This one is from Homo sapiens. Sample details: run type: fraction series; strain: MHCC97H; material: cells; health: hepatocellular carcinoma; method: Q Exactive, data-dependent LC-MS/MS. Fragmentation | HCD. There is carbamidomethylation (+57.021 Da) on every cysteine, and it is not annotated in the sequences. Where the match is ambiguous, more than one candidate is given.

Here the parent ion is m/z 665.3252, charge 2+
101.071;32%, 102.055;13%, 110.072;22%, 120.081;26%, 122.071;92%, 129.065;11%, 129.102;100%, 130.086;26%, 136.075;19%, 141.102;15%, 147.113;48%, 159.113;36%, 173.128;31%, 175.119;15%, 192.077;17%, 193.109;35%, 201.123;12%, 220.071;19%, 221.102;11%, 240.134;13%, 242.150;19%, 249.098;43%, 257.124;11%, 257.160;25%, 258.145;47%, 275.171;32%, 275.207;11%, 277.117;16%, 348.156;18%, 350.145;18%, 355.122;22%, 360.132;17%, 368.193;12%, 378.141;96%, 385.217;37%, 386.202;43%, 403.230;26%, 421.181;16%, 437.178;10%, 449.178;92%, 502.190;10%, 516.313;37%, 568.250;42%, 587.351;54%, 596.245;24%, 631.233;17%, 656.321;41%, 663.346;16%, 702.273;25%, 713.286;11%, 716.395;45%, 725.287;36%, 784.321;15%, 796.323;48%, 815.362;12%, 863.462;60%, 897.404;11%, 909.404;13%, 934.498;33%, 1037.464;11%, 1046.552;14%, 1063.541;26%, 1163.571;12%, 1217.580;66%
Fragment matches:
147.113: y1
275.171: y2
403.230: y3
516.313: y4
587.351: y5
716.395: y6
863.462: y7
934.498: y8
1063.541: y9
129.102: y1-H2O
130.086: y1-NH3
257.160: y2-H2O
258.145: y2-NH3
385.217: y3-H2O
386.202: y3-NH3
249.098: b2-H2O
378.141: b3-H2O
449.178: b4-H2O
596.245: b5-H2O
725.287: b6-H2O
796.323: b7-H2O
909.404: b8-H2O
1037.464: b9-H2O
656.321: precursor-H2O 2+
242.150: internal LQ
257.124: internal QQ
277.117: internal FE
348.156: internal EAF
101.071: imm Q
102.055: imm E
110.072: imm H
120.081: imm F
Possible identities: {"[+42.0106]-HSEAFEALQQK": "99%"}
Modifications: acetylation on the N-terminus; Protein match: Cytoskeleton-associated protein 4 (CKAP4, Q07065); Species: Homo sapiens; Precursor neutral mass: 1328.636 Da; Order not shown by the fragments: H1-S2